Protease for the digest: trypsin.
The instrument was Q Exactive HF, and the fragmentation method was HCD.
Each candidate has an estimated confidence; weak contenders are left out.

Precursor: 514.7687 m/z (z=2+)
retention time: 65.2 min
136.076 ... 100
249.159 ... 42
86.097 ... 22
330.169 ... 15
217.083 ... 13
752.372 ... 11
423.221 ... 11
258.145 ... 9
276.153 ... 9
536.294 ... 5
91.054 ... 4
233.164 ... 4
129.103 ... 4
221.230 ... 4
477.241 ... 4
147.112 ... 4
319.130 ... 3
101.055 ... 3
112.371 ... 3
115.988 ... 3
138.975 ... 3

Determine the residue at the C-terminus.
K = lysine.

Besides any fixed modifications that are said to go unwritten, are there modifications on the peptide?
Negative.

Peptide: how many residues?
8 residues in total.

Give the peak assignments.
- 147.112: y1
- 276.153: y2
- 423.221: y3
- 330.169: b3
- 129.103: y1-H2O
- 258.145: y2-H2O
- 217.083: int SE
- 86.097: immonium L/I
- 136.076: immonium Y

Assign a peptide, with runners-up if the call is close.
ISEIYFEK
P(correct): 90%

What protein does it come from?
Bacitracin transport ATP-binding protein bcrA (ecsA_1, A0AAJ5P0T9, Streptococcus pneumoniae), residues 268 to 275.

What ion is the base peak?
The annotation at m/z 136.076 is immonium Y, which stands for the immonium ion of tyrosine.